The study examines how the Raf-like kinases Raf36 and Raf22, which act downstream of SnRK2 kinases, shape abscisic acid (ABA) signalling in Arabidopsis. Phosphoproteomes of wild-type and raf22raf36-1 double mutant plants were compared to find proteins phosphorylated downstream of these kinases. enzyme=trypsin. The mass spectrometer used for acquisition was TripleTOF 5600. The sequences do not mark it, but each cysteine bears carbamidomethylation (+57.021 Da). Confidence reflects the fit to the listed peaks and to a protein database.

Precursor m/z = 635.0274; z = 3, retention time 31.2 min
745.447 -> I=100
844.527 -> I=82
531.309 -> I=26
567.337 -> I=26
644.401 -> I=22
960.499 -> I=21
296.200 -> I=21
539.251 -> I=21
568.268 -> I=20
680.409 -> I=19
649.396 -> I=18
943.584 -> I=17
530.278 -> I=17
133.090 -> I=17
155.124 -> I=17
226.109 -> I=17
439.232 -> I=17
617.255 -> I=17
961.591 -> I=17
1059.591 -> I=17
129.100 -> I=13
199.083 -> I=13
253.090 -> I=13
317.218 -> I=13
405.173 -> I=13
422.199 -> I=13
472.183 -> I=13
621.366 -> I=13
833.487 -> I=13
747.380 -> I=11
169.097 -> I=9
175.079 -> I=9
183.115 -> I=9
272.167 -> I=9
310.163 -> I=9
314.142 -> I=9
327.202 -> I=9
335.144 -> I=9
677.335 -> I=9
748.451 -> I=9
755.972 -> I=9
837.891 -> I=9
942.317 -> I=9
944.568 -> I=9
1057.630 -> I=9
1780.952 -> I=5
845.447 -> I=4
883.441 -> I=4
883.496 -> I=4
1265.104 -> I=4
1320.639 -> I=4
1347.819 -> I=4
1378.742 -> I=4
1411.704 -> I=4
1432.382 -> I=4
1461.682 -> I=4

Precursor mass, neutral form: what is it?
The value is 1902.060 Da, the product of (m/z − 1.00728) and 3.

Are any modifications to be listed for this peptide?
Yes. What should be reported: phosphorylation on S1.

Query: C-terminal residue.
K, lysine.

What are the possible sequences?
S[Phospho]IIKPQVNVVTIVDGLK - near certain, 99%

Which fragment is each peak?
b_2-H3PO4 = 183.115 | a_2 = 253.090 | b_3-H3PO4 = 296.200 | b_5++ = 310.163 | y_3 = 317.218 | int(PQVN) = 439.232 | b_9++ = 530.278 | y_5 = 531.309 | y_6 = 644.401 | b_6-H3PO4 = 649.396 | y_7 = 745.447 | b_6 = 747.380 | y_8 = 844.527 | y_9 = 943.584 | b_8 = 960.499 | b_9-H3PO4 = 961.591 | y_10 = 1057.630